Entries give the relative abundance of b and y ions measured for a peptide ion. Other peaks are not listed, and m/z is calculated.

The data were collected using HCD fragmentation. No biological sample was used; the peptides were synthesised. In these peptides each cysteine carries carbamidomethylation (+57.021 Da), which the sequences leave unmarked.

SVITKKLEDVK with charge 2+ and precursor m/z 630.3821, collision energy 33
147.113 [929] y1, 187.108 [749] b2,
246.181 [999] y2, 300.192 [160] b3,
361.208 [90] y3, 401.239 [170] b4,
480.790 [250] y8++, 490.251 [160] y4,
537.332 [460] y9++, 557.329 [80] b10++,
603.335 [260] y5, 657.429 [100] b6,
731.430 [599] y6, 770.513 [90] b7,
859.525 [310] y7, 899.556 [110] b8,
960.572 [759] y8, 1014.583 [430] b9,
1073.656 [400] y9, 1113.651 [140] b10

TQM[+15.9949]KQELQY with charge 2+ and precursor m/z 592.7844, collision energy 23
182.081 [120] y1, 230.114 [320] b2,
310.140 [290] y2, 377.149 [60] b3,
381.676 [40] b6++, 423.224 [60] y3,
438.218 [190] b7++, 502.247 [999] b8++,
505.244 [30] b4, 542.261 [50] y8++,
552.266 [60] y4, 633.302 [70] b5,
680.325 [20] y5, 762.345 [190] b6,
808.420 [80] y6, 875.429 [480] b7,
955.455 [340] y7, 1003.488 [90] b8

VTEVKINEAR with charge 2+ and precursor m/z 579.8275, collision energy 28
175.119 [150] y1, 201.123 [330] b2,
246.156 [539] y2, 330.166 [460] b3,
365.714 [160] y6++, 375.199 [30] y3,
415.248 [330] y7++, 429.234 [190] b4,
479.769 [390] y8++, 489.242 [340] y4,
530.293 [999] y9++, 557.329 [60] b5,
602.326 [809] y5, 670.413 [150] b6,
730.421 [909] y6, 829.489 [410] y7,
913.499 [230] b8, 958.532 [380] y8,
1059.579 [60] y9

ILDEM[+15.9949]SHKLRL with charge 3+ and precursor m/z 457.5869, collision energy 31
227.175 [80] b2, 288.203 [140] y2,
333.724 [80] y5++, 377.240 [40] y6++,
401.287 [200] y3, 450.758 [150] y7++,
515.279 [230] y8++, 529.382 [240] y4,
572.793 [999] y9++, 620.329 [50] b10++,
629.335 [639] y10++, 666.441 [170] y5,
753.473 [240] y6, 900.508 [50] y7,
1029.551 [20] y8

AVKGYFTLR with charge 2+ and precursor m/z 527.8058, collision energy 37
171.113 [30] b2, 175.119 [240] y1,
288.203 [50] y2, 356.229 [20] b4,
389.251 [40] y3, 442.753 [130] y7++,
519.293 [40] b5, 536.319 [140] y4,
699.382 [160] y5, 756.404 [999] y6,
884.499 [380] y7, 983.567 [10] y8

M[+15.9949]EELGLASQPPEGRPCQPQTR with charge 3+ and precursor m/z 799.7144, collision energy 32
175.119 [70] y1, 277.085 [350] b2,
406.128 [440] b3, 501.278 [20] y4,
519.212 [40] b4, 550.275 [140] y9++,
576.233 [40] b5, 663.323 [50] y11++,
711.849 [739] y12++, 760.355 [20] b7,
775.878 [80] y13++, 819.394 [440] y14++,
854.913 [699] y15++, 886.420 [90] y7,
911.455 [210] y16++, 939.966 [999] y17++,
996.508 [480] y18++, 1061.029 [220] y19++,
1099.542 [20] y9, 1125.550 [50] y20++

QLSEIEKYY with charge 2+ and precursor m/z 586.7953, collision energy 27
182.081 [999] y1, 242.150 [400] b2,
345.145 [509] y2, 458.225 [50] b4,
466.224 [50] y7++, 473.239 [380] y3,
496.258 [220] b8++, 571.309 [50] b5,
602.282 [589] y4, 700.351 [60] b6,
715.366 [460] y5, 828.446 [100] b7,
844.409 [180] y6, 931.441 [899] y7,
991.509 [130] b8, 1044.525 [110] y8